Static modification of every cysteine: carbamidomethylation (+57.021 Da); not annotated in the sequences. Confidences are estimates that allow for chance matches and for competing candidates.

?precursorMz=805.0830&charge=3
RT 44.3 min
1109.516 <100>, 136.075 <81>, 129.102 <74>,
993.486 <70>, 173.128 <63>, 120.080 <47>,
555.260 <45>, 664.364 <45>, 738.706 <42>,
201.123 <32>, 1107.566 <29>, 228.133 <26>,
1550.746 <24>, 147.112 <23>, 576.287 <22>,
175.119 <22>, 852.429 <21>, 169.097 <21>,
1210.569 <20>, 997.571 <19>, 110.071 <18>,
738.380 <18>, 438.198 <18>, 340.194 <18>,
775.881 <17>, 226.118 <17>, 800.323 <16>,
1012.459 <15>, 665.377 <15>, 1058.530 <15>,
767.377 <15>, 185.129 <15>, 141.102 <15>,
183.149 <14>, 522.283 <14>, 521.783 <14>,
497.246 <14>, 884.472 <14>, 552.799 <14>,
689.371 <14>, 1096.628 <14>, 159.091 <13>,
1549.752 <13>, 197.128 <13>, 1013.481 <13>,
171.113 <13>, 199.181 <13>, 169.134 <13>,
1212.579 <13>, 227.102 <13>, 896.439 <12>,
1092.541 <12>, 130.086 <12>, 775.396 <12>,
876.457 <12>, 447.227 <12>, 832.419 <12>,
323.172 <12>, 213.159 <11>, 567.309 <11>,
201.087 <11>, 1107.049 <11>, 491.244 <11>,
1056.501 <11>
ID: SLPPAGDILPNKTPCYITGWGR (confidence 0.90)
Formula: C109H169N29O31S
Mass error: +0.5 ppm
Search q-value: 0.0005
Fragment ions: {"imm. Y": 136.075, "imm. W": 159.091, "a(2)": 173.128, "y(1)": 175.119, "b(2)": 201.123, "internal PAG": 226.118, "internal PPAG": 323.172, "internal PNK": 340.194, "internal PPAGD": 438.198, "y(9)^2": 555.260, "internal PAGDIL": 567.309, "y(5)": 576.287, "y(6)": 689.371, "y(7)": 852.429, "y(8)": 1012.459, "y(19)^2": 1058.530, "y(20)^2": 1107.049, "y(9)": 1109.516, "y(10)": 1210.569, "y(13)": 1549.752, "y(13) 13C": 1550.746}

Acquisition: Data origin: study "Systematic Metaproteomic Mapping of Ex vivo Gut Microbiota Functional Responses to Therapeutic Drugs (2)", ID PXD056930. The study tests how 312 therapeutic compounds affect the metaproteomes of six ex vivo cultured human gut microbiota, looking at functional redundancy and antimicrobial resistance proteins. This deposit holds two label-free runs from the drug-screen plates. Sample conditions: organism: human gut metagenome; material: feces (ex vivo cultured gut microbiota). Proteins were digested with trypsin. Run on Orbitrap Exploris 480, fragmented with HCD.